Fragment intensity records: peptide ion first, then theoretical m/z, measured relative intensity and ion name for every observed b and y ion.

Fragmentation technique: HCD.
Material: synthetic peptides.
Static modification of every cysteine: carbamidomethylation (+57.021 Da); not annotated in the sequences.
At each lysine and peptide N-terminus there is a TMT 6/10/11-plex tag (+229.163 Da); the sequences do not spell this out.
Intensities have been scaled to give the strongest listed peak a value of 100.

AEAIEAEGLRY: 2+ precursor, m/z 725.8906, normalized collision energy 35
182.081	13 "y1"
301.207	57 "b1"
338.182	17 "y2"
430.250	61 "b2"
451.266	4 "y3"
501.287	83 "b3"
508.288	91 "y4"
614.371	70 "b4"
635.354	57 "b10^2"
637.330	4 "y5"
708.367	57 "y6"
743.414	100 "b5"
814.451	43 "b6"
837.410	17 "y7"
943.493	39 "b7"
950.494	13 "y8"
1000.515	43 "b8"
1021.531	22 "y9"
1113.599	9 "b9"
1150.574	17 "y10"

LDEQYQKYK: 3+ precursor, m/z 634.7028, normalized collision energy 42
343.254	40 "b1"
376.276	92 "y1"
448.802	12 "y3^2"
458.281	100 "b2"
512.831	9 "y4^2"
539.339	68 "y2"
587.324	42 "b3"
594.363	10 "y5^2"
658.392	10 "y6^2"
682.385	13 "b7^2"
715.382	51 "b4"
722.914	19 "y7^2"
780.427	14 "y8^2"
878.446	18 "b5"
896.597	10 "y3"
1006.504	22 "b6"

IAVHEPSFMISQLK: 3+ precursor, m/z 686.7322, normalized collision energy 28
325.713	17 "b4^2"
343.254	1 "b1"
352.729	1 "y4^2"
376.276	41 "y1"
390.234	34 "b5^2"
414.291	3 "b2"
438.761	12 "b6^2"
482.277	23 "b7^2"
489.360	39 "y2"
513.360	14 "b3"
555.811	47 "b8^2"
617.418	30 "y3"
621.331	88 "b9^2"
640.368	27 "y9^2"
650.419	16 "b4"
677.873	53 "b10^2"
704.450	100 "y4"
704.889	3 "y10^2"
721.389	19 "b11^2"
773.418	2 "y11^2"
779.461	51 "b5"
785.418	16 "b12^2"
817.534	37 "y5"
841.961	8 "b13^2"
948.575	15 "y6"
1095.643	5 "y7"
1110.615	2 "b8"
1182.675	4 "y8"
1241.655	3 "b9"
1279.728	12 "y9"